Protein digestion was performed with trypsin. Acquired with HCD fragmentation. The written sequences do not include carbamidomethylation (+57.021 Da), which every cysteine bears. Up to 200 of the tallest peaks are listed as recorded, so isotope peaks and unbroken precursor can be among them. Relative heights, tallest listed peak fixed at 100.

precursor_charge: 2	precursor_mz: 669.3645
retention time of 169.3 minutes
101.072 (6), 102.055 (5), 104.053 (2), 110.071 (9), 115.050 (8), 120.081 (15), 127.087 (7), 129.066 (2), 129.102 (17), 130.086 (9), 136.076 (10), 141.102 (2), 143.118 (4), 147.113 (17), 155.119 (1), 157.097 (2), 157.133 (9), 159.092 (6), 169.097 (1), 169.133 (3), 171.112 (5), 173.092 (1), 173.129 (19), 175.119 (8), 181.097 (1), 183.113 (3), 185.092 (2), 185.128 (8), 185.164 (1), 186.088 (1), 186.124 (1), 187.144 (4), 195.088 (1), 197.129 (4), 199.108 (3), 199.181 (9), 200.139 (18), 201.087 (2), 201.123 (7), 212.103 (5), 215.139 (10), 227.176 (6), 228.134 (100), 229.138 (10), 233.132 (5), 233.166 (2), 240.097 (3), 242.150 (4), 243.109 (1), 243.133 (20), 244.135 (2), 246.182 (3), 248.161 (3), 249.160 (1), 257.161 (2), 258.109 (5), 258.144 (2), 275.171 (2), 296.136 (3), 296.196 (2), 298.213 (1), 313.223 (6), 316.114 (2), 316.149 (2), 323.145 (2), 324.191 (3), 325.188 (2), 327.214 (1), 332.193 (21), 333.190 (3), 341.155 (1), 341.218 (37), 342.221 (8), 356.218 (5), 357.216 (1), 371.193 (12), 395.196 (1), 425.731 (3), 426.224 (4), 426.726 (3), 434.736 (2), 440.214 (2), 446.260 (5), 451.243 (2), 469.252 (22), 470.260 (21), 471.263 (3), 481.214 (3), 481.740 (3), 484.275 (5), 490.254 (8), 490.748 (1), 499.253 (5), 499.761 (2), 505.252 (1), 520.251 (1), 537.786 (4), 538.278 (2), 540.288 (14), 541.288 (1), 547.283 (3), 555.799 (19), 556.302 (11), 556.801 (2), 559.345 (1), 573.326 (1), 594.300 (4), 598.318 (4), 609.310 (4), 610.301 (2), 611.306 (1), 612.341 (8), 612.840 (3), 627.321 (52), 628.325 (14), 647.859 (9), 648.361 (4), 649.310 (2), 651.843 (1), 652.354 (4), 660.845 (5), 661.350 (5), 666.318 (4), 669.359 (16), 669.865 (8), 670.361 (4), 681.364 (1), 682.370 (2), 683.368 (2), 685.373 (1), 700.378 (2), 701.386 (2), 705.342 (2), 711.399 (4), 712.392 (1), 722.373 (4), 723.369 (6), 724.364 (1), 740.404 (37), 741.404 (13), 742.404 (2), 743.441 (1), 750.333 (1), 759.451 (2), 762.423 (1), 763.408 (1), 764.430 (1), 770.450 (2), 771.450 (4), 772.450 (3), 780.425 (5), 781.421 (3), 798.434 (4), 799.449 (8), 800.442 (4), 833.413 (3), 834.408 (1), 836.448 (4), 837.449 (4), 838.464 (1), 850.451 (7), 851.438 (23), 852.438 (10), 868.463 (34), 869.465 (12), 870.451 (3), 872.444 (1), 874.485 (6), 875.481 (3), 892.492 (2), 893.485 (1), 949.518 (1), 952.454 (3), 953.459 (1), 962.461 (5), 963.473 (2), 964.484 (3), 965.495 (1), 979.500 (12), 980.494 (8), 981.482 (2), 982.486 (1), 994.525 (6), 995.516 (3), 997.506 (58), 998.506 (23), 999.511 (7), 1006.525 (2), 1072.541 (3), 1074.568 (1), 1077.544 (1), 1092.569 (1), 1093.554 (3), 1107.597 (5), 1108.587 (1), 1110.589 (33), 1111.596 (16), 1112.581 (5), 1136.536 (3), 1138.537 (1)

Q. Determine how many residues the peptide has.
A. 12 residues in total.

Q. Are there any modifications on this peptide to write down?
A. Yes, modified as follows: carbamylation on the N-terminus.

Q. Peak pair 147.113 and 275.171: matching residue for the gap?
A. Gap: 128.058 | Match: glutamine (Q) | Residue mass: 128.059

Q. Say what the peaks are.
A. y(1) 147.113 | y(2) 275.171 | y(3) 332.193 | y(4) 469.252 | y(5) 540.288 | y(6) 627.321 | y(7) 740.404 | y(8) 868.463 | y(8) 2+ 434.736 | y(9) 997.506 | y(9) 2+ 499.253 | y(10) 1110.589 | y(10) 2+ 555.799 | y(11) 2+ 612.341 | b(1) 115.050 | b(2) 228.134 | b(3) 341.218 | b(5) 598.318 | b(6) 711.399 | b(7) 798.434 | b(9) 1006.525 | y(1)-H2O 129.102 | y(1)-NH3 130.086 | y(2)-H2O 257.161 | y(2)-NH3 258.144 | y(4)-H2O 451.243 | y(6)-H2O 609.310 | y(8)-H2O 850.451 | y(8)-NH3 851.438 | y(8)-H2O 2+ 425.731 | y(8)-NH3 2+ 426.224 | y(9)-H2O 979.500 | y(9)-H2O 2+ 490.254 | y(9)-NH3 2+ 490.748 | y(10)-H2O 1092.569 | y(10)-NH3 1093.554 | y(10)-NH3 2+ 547.283 | b(7)-H2O 780.425 | a(2) 200.139 | a(3) 313.223 | p-NH3 2+ 660.845 | p 2+ 669.359 | internal IS-CO 173.129 | internal IS-H2O 183.113 | internal GQ 186.088 | internal HG 195.088 | internal IL-CO 199.181 | internal IS 201.123 | internal LE-CO 215.139 | internal IL 227.176 | internal EQ-H2O 240.097 | internal QI 242.150 | internal LE 243.133 | internal EQ 258.109 | internal SAH 296.136 | internal HGQ 323.145 | internal ILE 356.218 | internal LEQ 371.193 | internal ILEQ 484.275 | immonium Q 101.072 | immonium E 102.055 | immonium H 110.071 | b(2) isotope 229.138 | internal LE isotope 244.135 | b(3) isotope 342.221 | y(8)-NH3 2+ isotope 426.726 | y(5) isotope 541.288 | y(10) 2+ isotope 556.302 | y(10) 2+ 2nd isotope 556.801 | y(11) 2+ isotope 612.840 | y(6) isotope 628.325 | p-NH3 2+ isotope 661.350 | p 2+ isotope 669.865 | p 2+ 2nd isotope 670.361 | y(7) isotope 741.404 | y(7) 2nd isotope 742.404 | y(8)-NH3 isotope 852.438 | y(8) isotope 869.465 | y(9) isotope 998.506 | y(9) 2nd isotope 999.511 | y(10) isotope 1111.596

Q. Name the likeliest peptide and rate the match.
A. (+43.01)-AILEQISAHGQK
Probability correct: 99%

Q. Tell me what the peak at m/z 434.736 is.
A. The peak at m/z 434.736 belongs to y(8) 2+, i.e. the last 8 residues (QISAHGQK), charge 2+.

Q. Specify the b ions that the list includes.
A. b1, b2, b3, b5, b6, b7 and b9.